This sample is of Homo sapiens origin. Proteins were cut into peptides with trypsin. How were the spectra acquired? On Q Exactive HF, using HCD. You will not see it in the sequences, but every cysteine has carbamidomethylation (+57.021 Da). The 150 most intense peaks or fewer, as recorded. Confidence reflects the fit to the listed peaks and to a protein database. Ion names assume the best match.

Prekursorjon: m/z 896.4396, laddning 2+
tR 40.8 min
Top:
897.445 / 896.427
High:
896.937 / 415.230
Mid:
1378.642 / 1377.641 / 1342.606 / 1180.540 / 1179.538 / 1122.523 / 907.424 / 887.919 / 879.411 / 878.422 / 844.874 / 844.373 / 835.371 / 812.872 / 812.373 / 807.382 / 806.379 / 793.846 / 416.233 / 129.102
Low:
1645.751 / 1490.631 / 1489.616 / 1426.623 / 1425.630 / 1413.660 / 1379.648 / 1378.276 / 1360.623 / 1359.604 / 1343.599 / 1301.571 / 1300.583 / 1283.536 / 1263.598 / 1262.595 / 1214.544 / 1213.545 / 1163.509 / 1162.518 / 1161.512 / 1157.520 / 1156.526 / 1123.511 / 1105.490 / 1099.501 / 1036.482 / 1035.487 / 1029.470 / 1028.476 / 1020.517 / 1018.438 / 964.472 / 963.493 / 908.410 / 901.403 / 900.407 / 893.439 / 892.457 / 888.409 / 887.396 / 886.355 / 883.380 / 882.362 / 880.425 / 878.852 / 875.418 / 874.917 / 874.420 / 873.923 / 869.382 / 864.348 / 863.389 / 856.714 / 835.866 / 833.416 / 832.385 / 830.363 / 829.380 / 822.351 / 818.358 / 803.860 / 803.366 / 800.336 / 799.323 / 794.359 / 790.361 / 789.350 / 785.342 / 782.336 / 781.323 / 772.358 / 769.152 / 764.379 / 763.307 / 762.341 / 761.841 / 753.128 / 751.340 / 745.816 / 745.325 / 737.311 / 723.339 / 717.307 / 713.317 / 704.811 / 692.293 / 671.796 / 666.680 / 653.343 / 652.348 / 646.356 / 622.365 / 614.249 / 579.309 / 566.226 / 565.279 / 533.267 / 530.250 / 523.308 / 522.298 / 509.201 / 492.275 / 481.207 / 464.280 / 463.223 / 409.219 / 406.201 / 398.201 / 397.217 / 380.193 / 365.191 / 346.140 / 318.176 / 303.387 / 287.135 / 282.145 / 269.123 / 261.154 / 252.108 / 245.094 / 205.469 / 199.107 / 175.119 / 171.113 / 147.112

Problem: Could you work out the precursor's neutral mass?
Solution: With 1.00728 as the proton mass, (m/z − 1.00728) × 2 = 1790.865 Da.

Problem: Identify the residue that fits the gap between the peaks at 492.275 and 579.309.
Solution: Between the peaks lies a gap of 87.034, matching serine (S), for which the residue mass is 87.032.

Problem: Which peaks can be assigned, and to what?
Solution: 147.11: y1, 261.15: y2, 318.18: y3, 415.23: y4, 530.25: y5, 772.36: y9, 829.38: y10, 900.41: y11, 1028.48: y13, 1099.50: y14, 1156.53: y15, 1213.55: y16, 1300.58: y17, 1413.66: y18, 832.39: y20^2+, 492.28: b4, 579.31: b5, 764.38: b8, 892.46: b10, 963.49: b11, 1020.52: b12, 1262.60: b16, 1377.64: b17, 1645.75: b20, 129.10: y1-18, 397.22: y4-18, 398.20: y4-17, 883.38: y11-17, 1283.54: y17-17, 199.11: b2-17, 874.42: b10-18, 1359.60: b17-18, 887.92: precursor-17^2+, 896.43: precursor^2+, 269.12: int PGN, 416.23: y4 M+1, 875.42: b10-18 M+1, 901.40: y11 M+1, 1157.52: y15 M+1, 1214.54: y16 M+1, 1263.60: b16 M+1, 1378.64: b17 M+1, 1379.65: b17 M+2

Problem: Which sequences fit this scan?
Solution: KSYLSGGAGAAGGGGADPGNK - very high, 99%

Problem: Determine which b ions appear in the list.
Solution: b4, b5, b8, b10, b11, b12, b16, b17 and b20.

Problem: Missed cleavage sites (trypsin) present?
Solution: 1: after K1.

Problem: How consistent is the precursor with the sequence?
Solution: With a calculated m/z of 896.4346, the error comes to +5.5 ppm.